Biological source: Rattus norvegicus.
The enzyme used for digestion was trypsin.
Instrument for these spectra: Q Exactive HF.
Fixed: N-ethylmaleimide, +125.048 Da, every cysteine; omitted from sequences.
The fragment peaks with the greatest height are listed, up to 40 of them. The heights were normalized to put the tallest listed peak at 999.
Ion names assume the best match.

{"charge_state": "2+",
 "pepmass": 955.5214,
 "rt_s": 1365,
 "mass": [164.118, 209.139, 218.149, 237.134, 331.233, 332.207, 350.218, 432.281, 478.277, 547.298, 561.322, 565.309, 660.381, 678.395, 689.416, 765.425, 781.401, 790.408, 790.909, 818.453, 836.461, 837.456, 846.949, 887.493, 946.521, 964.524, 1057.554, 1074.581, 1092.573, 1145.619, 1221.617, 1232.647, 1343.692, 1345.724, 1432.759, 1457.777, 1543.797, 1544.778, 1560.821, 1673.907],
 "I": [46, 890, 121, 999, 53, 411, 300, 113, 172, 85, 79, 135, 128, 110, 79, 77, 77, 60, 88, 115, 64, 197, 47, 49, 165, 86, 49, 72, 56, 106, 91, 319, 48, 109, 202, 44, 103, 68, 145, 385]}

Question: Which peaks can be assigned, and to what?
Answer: 209.139 a(2); 218.149 y(2); 237.134 b(2); 331.233 y(3); 332.207 b(3)-H2O; 350.218 b(3); 432.281 y(4); 478.277 b(4); 547.298 b(5)-H2O; 561.322 y(5); 565.309 b(5); 660.381 b(6)-H2O; 678.395 b(6); 689.416 y(6); 765.425 b(7); 781.401 b(14)-H2O²⁺; 790.408 b(14)²⁺; 790.909 b(14)²⁺ 13C; 818.453 y(7); 836.461 b(8); 837.456 y(15)²⁺; 846.949 b(15)²⁺; 946.521 y(8); 964.524 b(9); 1057.554 y(9)-NH3; 1074.581 y(9); 1092.573 b(10); 1145.619 y(10); 1221.617 b(11); 1232.647 y(11); 1345.724 y(12); 1432.759 y(13); 1543.797 y(14)-NH3; 1560.821 y(14); 1673.907 y(15)

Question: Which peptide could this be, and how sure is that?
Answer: HVIQSISAQQEKETIAK, probability 0.99

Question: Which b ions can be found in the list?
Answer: b2, b3, b4, b5, b6, b7, b8, b9, b10, b11, b14 and b15.

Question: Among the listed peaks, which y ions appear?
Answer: y2, y3, y4, y5, y6, y7, y8, y9, y10, y11, y12, y13, y14 and y15.